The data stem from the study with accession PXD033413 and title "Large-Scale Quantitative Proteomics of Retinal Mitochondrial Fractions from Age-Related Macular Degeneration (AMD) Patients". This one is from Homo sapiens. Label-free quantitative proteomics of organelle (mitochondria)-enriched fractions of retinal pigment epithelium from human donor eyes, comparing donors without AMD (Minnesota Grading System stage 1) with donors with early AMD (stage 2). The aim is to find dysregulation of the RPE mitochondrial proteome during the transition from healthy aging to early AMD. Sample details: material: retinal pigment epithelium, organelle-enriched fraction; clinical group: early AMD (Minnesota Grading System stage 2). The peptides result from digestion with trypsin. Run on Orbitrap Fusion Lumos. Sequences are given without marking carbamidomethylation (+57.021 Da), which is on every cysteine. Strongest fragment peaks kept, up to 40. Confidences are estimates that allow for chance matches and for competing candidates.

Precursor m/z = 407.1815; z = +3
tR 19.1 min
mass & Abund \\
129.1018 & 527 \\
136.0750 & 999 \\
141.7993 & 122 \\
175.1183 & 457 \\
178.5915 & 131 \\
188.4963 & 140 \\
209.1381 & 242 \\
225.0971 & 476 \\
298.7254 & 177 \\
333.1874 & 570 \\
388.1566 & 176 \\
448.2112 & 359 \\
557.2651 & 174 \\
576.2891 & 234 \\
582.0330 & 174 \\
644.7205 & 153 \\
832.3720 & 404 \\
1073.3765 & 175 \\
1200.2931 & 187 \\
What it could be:
  YSHPGETDGTR [0.90]
Mods: none
Formula: C50H74N16O20
Monoisotopic mass: 1218.5265 Da
Intensity explained: 59%
From protein: Protein mono-ADP-ribosyltransferase PARP4 (PARP4, Q9UKK3)
Location: 488-498
Taxon: Homo sapiens
Order not fixed by the main ion series: Y1-H3, P4-T7, G9-T10
Fragment ions: 136.0750 is imm. Y; 333.1874 is y3; 225.0971 is internal SH; 175.1183 is y1; 832.3720 is y8; 448.2112 is y4; 388.1566 is b3